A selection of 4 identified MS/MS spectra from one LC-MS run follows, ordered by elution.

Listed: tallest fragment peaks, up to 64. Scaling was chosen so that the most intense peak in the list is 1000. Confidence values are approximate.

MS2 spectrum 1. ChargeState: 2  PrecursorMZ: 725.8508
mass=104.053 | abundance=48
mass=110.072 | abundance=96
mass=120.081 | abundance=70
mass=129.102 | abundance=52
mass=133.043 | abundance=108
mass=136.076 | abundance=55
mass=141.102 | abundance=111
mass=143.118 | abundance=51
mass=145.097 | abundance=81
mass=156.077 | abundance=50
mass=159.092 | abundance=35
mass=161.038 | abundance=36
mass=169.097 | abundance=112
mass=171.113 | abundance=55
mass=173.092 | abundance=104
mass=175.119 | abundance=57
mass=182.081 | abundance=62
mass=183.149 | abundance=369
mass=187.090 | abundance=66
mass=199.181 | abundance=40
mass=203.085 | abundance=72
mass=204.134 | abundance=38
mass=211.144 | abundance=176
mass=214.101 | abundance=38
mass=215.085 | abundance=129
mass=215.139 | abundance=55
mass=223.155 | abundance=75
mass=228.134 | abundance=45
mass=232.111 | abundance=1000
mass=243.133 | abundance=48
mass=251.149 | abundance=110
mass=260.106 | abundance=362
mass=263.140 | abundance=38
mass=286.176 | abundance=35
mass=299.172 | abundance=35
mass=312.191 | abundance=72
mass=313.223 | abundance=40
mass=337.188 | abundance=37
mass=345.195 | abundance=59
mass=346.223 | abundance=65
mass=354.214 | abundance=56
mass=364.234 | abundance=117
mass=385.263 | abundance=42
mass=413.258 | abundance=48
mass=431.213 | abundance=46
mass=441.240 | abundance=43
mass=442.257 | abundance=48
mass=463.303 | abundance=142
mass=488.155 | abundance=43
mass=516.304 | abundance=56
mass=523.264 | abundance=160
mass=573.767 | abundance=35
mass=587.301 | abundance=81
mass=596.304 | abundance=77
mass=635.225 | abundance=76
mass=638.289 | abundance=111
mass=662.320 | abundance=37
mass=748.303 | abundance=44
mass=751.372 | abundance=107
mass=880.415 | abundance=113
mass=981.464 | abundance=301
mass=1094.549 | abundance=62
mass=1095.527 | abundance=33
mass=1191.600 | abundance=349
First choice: C(+57.02)VPLTELDSNFR
Probability: 0.99
Share of listed intensity explained: 57% | Bond coverage: 8 of 11 | Measured neutral mass: 1449.687 Da | Order taken from the database: C1-V2, S9-F11
Ions assigned:
mass=104.053 | abundance=48 | ann=?
mass=110.072 | abundance=96 | ann=?
mass=120.081 | abundance=70 | ann=Imm-F
mass=129.102 | abundance=52 | ann=?
mass=133.043 | abundance=108 | ann=a1
mass=136.076 | abundance=55 | ann=?
mass=141.102 | abundance=111 | ann=?
mass=143.118 | abundance=51 | ann=?
mass=145.097 | abundance=81 | ann=?
mass=156.077 | abundance=50 | ann=?
mass=159.092 | abundance=35 | ann=?
mass=161.038 | abundance=36 | ann=?
mass=169.097 | abundance=112 | ann=?
mass=171.113 | abundance=55 | ann=?
mass=173.092 | abundance=104 | ann=?
mass=175.119 | abundance=57 | ann=y1
mass=182.081 | abundance=62 | ann=?
mass=183.149 | abundance=369 | ann=PL-CO internal
mass=187.090 | abundance=66 | ann=?
mass=199.181 | abundance=40 | ann=?
mass=203.085 | abundance=72 | ann=?
mass=204.134 | abundance=38 | ann=?
mass=211.144 | abundance=176 | ann=PL internal
mass=214.101 | abundance=38 | ann=?
mass=215.085 | abundance=129 | ann=?
mass=215.139 | abundance=55 | ann=LT internal
mass=223.155 | abundance=75 | ann=?
mass=228.134 | abundance=45 | ann=?
mass=232.111 | abundance=1000 | ann=a2
mass=243.133 | abundance=48 | ann=EL internal
mass=251.149 | abundance=110 | ann=?
mass=260.106 | abundance=362 | ann=b2
mass=263.140 | abundance=38 | ann=?
mass=286.176 | abundance=35 | ann=?
mass=299.172 | abundance=35 | ann=?
mass=312.191 | abundance=72 | ann=PLT internal
mass=313.223 | abundance=40 | ann=?
mass=337.188 | abundance=37 | ann=?
mass=345.195 | abundance=59 | ann=?
mass=346.223 | abundance=65 | ann=?
mass=354.214 | abundance=56 | ann=?
mass=364.234 | abundance=117 | ann=?
mass=385.263 | abundance=42 | ann=?
mass=413.258 | abundance=48 | ann=?
mass=431.213 | abundance=46 | ann=?
mass=441.240 | abundance=43 | ann=?
mass=442.257 | abundance=48 | ann=?
mass=463.303 | abundance=142 | ann=?
mass=488.155 | abundance=43 | ann=?
mass=516.304 | abundance=56 | ann=?
mass=523.264 | abundance=160 | ann=y4
mass=573.767 | abundance=35 | ann=?
mass=587.301 | abundance=81 | ann=y10-H2O++
mass=596.304 | abundance=77 | ann=y10++
mass=635.225 | abundance=76 | ann=?
mass=638.289 | abundance=111 | ann=y5
mass=662.320 | abundance=37 | ann=?
mass=748.303 | abundance=44 | ann=?
mass=751.372 | abundance=107 | ann=y6
mass=880.415 | abundance=113 | ann=y7
mass=981.464 | abundance=301 | ann=y8
mass=1094.549 | abundance=62 | ann=y9
mass=1095.527 | abundance=33 | ann=?
mass=1191.600 | abundance=349 | ann=y10

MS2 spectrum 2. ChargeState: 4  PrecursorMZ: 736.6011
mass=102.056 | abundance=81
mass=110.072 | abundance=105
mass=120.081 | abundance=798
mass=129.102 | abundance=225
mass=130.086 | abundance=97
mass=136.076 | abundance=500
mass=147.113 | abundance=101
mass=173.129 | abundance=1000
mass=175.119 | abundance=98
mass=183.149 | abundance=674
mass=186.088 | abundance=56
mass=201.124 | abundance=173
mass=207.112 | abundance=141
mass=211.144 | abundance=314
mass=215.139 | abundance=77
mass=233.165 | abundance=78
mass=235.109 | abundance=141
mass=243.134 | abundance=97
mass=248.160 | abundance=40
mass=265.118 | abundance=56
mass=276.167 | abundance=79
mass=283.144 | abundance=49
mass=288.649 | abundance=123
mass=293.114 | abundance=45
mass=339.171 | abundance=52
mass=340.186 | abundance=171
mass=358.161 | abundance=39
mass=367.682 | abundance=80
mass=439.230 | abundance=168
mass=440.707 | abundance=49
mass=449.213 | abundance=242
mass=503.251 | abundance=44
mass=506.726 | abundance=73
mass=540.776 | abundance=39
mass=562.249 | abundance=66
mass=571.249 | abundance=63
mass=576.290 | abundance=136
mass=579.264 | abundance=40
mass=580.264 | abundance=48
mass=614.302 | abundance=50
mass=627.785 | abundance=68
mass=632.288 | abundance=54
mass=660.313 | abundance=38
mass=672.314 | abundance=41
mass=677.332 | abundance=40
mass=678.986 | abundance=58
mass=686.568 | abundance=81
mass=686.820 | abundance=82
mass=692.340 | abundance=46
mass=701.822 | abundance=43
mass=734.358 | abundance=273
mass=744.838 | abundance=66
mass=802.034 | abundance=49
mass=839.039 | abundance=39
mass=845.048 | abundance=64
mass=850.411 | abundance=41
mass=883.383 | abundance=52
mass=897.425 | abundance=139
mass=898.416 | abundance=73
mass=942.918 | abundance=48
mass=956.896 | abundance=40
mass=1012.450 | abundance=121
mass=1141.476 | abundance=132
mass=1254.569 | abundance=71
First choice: SLPLEYEKGQYFSFLEDYGTHYTR
Probability: 0.99
Share of listed intensity explained: 85% | Bond coverage: 14 of 23 | Measured neutral mass: 2942.375 Da | Order taken from the database: S1-L2, P3-L4, Y6-F12, S13-F14
Ions assigned:
mass=102.056 | abundance=81 | ann=Imm-E
mass=110.072 | abundance=105 | ann=Imm-H
mass=120.081 | abundance=798 | ann=Imm-F
mass=129.102 | abundance=225 | ann=?
mass=130.086 | abundance=97 | ann=?
mass=136.076 | abundance=500 | ann=Imm-Y
mass=147.113 | abundance=101 | ann=?
mass=173.129 | abundance=1000 | ann=a2
mass=175.119 | abundance=98 | ann=y1
mass=183.149 | abundance=674 | ann=LP-CO internal
mass=186.088 | abundance=56 | ann=GQ internal
mass=201.124 | abundance=173 | ann=b2
mass=207.112 | abundance=141 | ann=FS-CO internal
mass=211.144 | abundance=314 | ann=LP internal
mass=215.139 | abundance=77 | ann=LE-CO internal
mass=233.165 | abundance=78 | ann=?
mass=235.109 | abundance=141 | ann=FS internal
mass=243.134 | abundance=97 | ann=LE internal
mass=248.160 | abundance=40 | ann=?
mass=265.118 | abundance=56 | ann=YT internal
mass=276.167 | abundance=79 | ann=y2
mass=283.144 | abundance=49 | ann=?
mass=288.649 | abundance=123 | ann=y4++
mass=293.114 | abundance=45 | ann=EY internal
mass=339.171 | abundance=52 | ann=y5++
mass=340.186 | abundance=171 | ann=PLE internal
mass=358.161 | abundance=39 | ann=LED internal
mass=367.682 | abundance=80 | ann=y6++
mass=439.230 | abundance=168 | ann=y3
mass=440.707 | abundance=49 | ann=y7-NH3++
mass=449.213 | abundance=242 | ann=y7++
mass=503.251 | abundance=44 | ann=PLEY internal
mass=506.726 | abundance=73 | ann=y8++
mass=540.776 | abundance=39 | ann=?
mass=562.249 | abundance=66 | ann=y9-H2O++
mass=571.249 | abundance=63 | ann=y9++
mass=576.290 | abundance=136 | ann=y4
mass=579.264 | abundance=40 | ann=?
mass=580.264 | abundance=48 | ann=?
mass=614.302 | abundance=50 | ann=?
mass=627.785 | abundance=68 | ann=y10++
mass=632.288 | abundance=54 | ann=PLEYE internal
mass=660.313 | abundance=38 | ann=y5-NH3
mass=672.314 | abundance=41 | ann=?
mass=677.332 | abundance=40 | ann=y5
mass=678.986 | abundance=58 | ann=?
mass=686.568 | abundance=81 | ann=y22++++
mass=686.820 | abundance=82 | ann=y22++++ isotope
mass=692.340 | abundance=46 | ann=?
mass=701.822 | abundance=43 | ann=?
mass=734.358 | abundance=273 | ann=y6
mass=744.838 | abundance=66 | ann=y12++
mass=802.034 | abundance=49 | ann=y19+++
mass=839.039 | abundance=39 | ann=?
mass=845.048 | abundance=64 | ann=y20+++
mass=850.411 | abundance=41 | ann=?
mass=883.383 | abundance=52 | ann=?
mass=897.425 | abundance=139 | ann=y7
mass=898.416 | abundance=73 | ann=?
mass=942.918 | abundance=48 | ann=?
mass=956.896 | abundance=40 | ann=?
mass=1012.450 | abundance=121 | ann=y8
mass=1141.476 | abundance=132 | ann=y9
mass=1254.569 | abundance=71 | ann=y10

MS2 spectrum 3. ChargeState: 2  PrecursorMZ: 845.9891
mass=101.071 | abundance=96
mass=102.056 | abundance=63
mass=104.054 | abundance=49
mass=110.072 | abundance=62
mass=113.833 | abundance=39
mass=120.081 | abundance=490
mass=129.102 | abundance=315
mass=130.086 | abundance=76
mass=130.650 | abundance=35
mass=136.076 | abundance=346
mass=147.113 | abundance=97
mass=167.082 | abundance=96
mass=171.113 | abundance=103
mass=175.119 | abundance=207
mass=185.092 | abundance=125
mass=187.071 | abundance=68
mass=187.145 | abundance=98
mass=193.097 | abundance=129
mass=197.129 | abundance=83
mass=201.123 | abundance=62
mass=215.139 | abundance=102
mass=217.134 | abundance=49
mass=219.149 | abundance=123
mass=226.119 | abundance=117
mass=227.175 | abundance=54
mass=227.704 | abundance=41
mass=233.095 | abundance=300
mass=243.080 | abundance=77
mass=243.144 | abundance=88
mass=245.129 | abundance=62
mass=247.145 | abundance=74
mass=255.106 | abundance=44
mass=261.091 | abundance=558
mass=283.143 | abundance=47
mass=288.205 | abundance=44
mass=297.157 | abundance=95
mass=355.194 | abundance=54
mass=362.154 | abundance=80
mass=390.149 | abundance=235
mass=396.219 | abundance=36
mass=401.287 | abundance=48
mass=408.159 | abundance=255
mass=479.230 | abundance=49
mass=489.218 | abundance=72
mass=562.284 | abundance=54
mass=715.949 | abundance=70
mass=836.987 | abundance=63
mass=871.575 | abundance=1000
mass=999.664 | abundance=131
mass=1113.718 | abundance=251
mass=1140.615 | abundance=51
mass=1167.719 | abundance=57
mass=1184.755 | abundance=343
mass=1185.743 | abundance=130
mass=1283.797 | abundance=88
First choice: EMFVANKPFLLLIR
Probability: 0.99
Share of listed intensity explained: 64% | Bond coverage: 9 of 13 | Measured neutral mass: 1689.964 Da | Order taken from the database: E1-M2, P8-L11
Ions assigned:
mass=101.071 | abundance=96 | ann=?
mass=102.056 | abundance=63 | ann=a1
mass=104.054 | abundance=49 | ann=Imm-M
mass=110.072 | abundance=62 | ann=?
mass=113.833 | abundance=39 | ann=?
mass=120.081 | abundance=490 | ann=Imm-F
mass=129.102 | abundance=315 | ann=?
mass=130.086 | abundance=76 | ann=?
mass=130.650 | abundance=35 | ann=?
mass=136.076 | abundance=346 | ann=?
mass=147.113 | abundance=97 | ann=?
mass=167.082 | abundance=96 | ann=?
mass=171.113 | abundance=103 | ann=VA internal
mass=175.119 | abundance=207 | ann=y1
mass=185.092 | abundance=125 | ann=?
mass=187.071 | abundance=68 | ann=?
mass=187.145 | abundance=98 | ann=?
mass=193.097 | abundance=129 | ann=?
mass=197.129 | abundance=83 | ann=?
mass=201.123 | abundance=62 | ann=?
mass=215.139 | abundance=102 | ann=?
mass=217.134 | abundance=49 | ann=PF-CO internal
mass=219.149 | abundance=123 | ann=FV-CO internal
mass=226.119 | abundance=117 | ann=?
mass=227.175 | abundance=54 | ann=LL internal
mass=227.704 | abundance=41 | ann=?
mass=233.095 | abundance=300 | ann=a2
mass=243.080 | abundance=77 | ann=b2-H2O
mass=243.144 | abundance=88 | ann=NK internal
mass=245.129 | abundance=62 | ann=PF internal
mass=247.145 | abundance=74 | ann=FV internal
mass=255.106 | abundance=44 | ann=?
mass=261.091 | abundance=558 | ann=b2
mass=283.143 | abundance=47 | ann=?
mass=288.205 | abundance=44 | ann=y2
mass=297.157 | abundance=95 | ann=?
mass=355.194 | abundance=54 | ann=?
mass=362.154 | abundance=80 | ann=?
mass=390.149 | abundance=235 | ann=b3-H2O
mass=396.219 | abundance=36 | ann=?
mass=401.287 | abundance=48 | ann=y3
mass=408.159 | abundance=255 | ann=b3
mass=479.230 | abundance=49 | ann=?
mass=489.218 | abundance=72 | ann=b4-H2O
mass=562.284 | abundance=54 | ann=?
mass=715.949 | abundance=70 | ann=y12++
mass=836.987 | abundance=63 | ann=precursor-H2O++
mass=871.575 | abundance=1000 | ann=y7
mass=999.664 | abundance=131 | ann=y8
mass=1113.718 | abundance=251 | ann=y9
mass=1140.615 | abundance=51 | ann=?
mass=1167.719 | abundance=57 | ann=y10-NH3
mass=1184.755 | abundance=343 | ann=y10
mass=1185.743 | abundance=130 | ann=?
mass=1283.797 | abundance=88 | ann=?

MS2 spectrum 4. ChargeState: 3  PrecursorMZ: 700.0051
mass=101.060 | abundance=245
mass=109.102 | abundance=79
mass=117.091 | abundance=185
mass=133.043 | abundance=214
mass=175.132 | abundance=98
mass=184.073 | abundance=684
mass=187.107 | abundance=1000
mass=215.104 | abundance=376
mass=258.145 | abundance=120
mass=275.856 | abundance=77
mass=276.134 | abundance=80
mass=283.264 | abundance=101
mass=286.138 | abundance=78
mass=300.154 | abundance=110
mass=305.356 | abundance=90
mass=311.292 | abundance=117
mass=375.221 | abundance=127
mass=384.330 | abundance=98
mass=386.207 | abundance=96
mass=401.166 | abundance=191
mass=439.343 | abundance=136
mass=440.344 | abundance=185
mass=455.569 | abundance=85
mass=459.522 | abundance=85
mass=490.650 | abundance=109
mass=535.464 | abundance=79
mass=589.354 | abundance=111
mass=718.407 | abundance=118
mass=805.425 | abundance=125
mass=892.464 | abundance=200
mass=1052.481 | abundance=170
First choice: DVADLFQSAVC(+57.02)SSETLVEK
Probability: 0.99
Share of listed intensity explained: 54% | Bond coverage: 9 of 18 | Measured neutral mass: 2096.993 Da | Order taken from the database: D1-V2, L5-V10, T15-L16, V17-K19
Ions assigned:
mass=101.060 | abundance=245 | ann=?
mass=109.102 | abundance=79 | ann=?
mass=117.091 | abundance=185 | ann=?
mass=133.043 | abundance=214 | ann=Imm-C(cam)
mass=175.132 | abundance=98 | ann=?
mass=184.073 | abundance=684 | ann=?
mass=187.107 | abundance=1000 | ann=a2
mass=215.104 | abundance=376 | ann=b2
mass=258.145 | abundance=120 | ann=a3
mass=275.856 | abundance=77 | ann=?
mass=276.134 | abundance=80 | ann=FQ internal
mass=283.264 | abundance=101 | ann=?
mass=286.138 | abundance=78 | ann=b3
mass=300.154 | abundance=110 | ann=ADL internal
mass=305.356 | abundance=90 | ann=?
mass=311.292 | abundance=117 | ann=?
mass=375.221 | abundance=127 | ann=y3
mass=384.330 | abundance=98 | ann=?
mass=386.207 | abundance=96 | ann=?
mass=401.166 | abundance=191 | ann=b4
mass=439.343 | abundance=136 | ann=?
mass=440.344 | abundance=185 | ann=?
mass=455.569 | abundance=85 | ann=?
mass=459.522 | abundance=85 | ann=?
mass=490.650 | abundance=109 | ann=?
mass=535.464 | abundance=79 | ann=?
mass=589.354 | abundance=111 | ann=y5
mass=718.407 | abundance=118 | ann=y6
mass=805.425 | abundance=125 | ann=y7
mass=892.464 | abundance=200 | ann=y8
mass=1052.481 | abundance=170 | ann=y9

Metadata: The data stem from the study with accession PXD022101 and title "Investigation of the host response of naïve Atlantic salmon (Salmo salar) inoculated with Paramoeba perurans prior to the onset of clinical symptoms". Sample organism: Salmo salar. Serum diluted in Tris/SDS buffer, reduced with DTT, FASP clean-up, iodoacetamide alkylation, trypsin digestion, C18 StageTip desalting; 60 min C18 nanoLC gradient, Q Exactive data-dependent top-12 HCD, label-free. Sample conditions: material: blood serum. The protease here was trypsin. Measured on Q Exactive (HCD).